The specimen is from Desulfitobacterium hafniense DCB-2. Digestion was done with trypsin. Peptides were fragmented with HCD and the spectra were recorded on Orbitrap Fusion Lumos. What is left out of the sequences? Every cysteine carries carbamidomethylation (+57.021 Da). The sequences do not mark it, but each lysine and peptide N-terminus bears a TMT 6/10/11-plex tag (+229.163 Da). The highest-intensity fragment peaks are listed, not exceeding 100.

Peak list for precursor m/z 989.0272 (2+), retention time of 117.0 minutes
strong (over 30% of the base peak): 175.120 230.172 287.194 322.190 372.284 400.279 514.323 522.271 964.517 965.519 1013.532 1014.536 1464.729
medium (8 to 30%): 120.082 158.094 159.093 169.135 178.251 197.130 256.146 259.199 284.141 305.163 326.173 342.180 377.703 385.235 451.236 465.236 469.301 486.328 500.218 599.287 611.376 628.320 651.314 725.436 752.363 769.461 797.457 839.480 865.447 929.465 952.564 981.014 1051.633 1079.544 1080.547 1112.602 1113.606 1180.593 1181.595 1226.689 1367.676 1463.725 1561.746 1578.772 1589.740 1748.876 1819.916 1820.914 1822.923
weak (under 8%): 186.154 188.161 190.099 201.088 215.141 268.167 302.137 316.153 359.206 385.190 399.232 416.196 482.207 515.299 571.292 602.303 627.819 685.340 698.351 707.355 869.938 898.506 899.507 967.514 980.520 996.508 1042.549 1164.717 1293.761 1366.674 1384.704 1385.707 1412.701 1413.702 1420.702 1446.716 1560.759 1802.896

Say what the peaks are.
120.082 -> F immonium, 158.094 -> y(1)-NH3, 159.093 -> W immonium, 175.120 -> y(1), 197.130 -> internal LT-H2O, 201.088 -> internal EA, 215.141 -> internal LT, 230.172 -> cleaved tag, 256.146 -> internal PW-CO, 259.199 -> a(1), 284.141 -> internal PW, 287.194 -> b(1), 302.137 -> internal TEA, 305.163 -> y(2)-NH3, 316.153 -> internal TDV, 322.190 -> y(2), 372.284 -> a(2), 385.190 -> internal PWT, 400.279 -> b(2), 451.236 -> y(3), 486.328 -> a(3), 500.218 -> internal PWTD, 514.323 -> b(3), 522.271 -> y(4), 599.287 -> internal PWTDV, 611.376 -> b(4), 651.314 -> y(5), 752.363 -> y(6), 769.461 -> a(5), 797.457 -> b(5), 865.447 -> y(7), 898.506 -> b(6), 899.507 -> b(6)+i, 964.517 -> y(8), 965.519 -> y(8)+i, 980.520 -> precursor-NH3²⁺, 981.014 -> precursor-NH3²⁺+i, 996.508 -> b(7)-NH3, 1013.532 -> b(7), 1014.536 -> b(7)+i, 1079.544 -> y(9), 1080.547 -> y(9)+i, 1112.602 -> b(8), 1180.593 -> y(10), 1181.595 -> y(10)+i, 1366.674 -> y(11), 1463.725 -> y(12)

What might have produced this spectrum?
GINPWTDVLTEAEFR
P(correct): 0.99